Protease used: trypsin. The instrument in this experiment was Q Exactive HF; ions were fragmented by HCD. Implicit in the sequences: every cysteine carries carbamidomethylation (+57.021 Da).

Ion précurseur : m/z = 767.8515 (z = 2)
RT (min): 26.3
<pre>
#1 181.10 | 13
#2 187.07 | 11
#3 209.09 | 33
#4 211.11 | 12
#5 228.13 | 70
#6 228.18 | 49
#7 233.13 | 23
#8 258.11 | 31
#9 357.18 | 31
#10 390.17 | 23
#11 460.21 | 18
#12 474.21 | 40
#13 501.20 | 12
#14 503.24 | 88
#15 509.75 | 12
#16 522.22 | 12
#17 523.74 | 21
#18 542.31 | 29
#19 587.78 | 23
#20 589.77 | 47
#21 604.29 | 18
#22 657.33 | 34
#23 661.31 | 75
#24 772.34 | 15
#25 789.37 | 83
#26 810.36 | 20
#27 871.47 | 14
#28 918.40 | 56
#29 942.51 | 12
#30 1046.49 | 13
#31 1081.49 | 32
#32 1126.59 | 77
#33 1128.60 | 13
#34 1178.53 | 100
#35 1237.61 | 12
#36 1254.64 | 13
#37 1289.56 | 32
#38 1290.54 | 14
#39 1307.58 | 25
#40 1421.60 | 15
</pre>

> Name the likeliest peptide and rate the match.
INT[Formyl]PYEQGTPCAR
Confidence: 0.90

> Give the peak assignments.
211.11 is b2-NH3, 228.13 is b2, 258.11 is internal EQ, 357.18 is b3, 390.17 is internal T[Formyl]PY, 503.24 is y4, 589.77 is y10^2, 604.29 is y5, 661.31 is y6, 772.34 is y7-NH3, 789.37 is y7, 918.40 is y8, 1081.49 is y9, 1178.53 is y10, 1289.56 is b11, 1290.54 is y11-NH3, 1307.58 is y11, 1421.60 is y12

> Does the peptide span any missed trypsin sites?
No missed sites.

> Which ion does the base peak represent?
m/z 1178.53, ion y10, the last 10 residues (PYEQGTPCAR), charge 1+.

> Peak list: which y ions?
y4, y5, y6, y7, y8, y9, y10, y11 and y12.

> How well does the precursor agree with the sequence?
The calculated m/z equals 767.8514; accordingly, the error equals +0.2 ppm.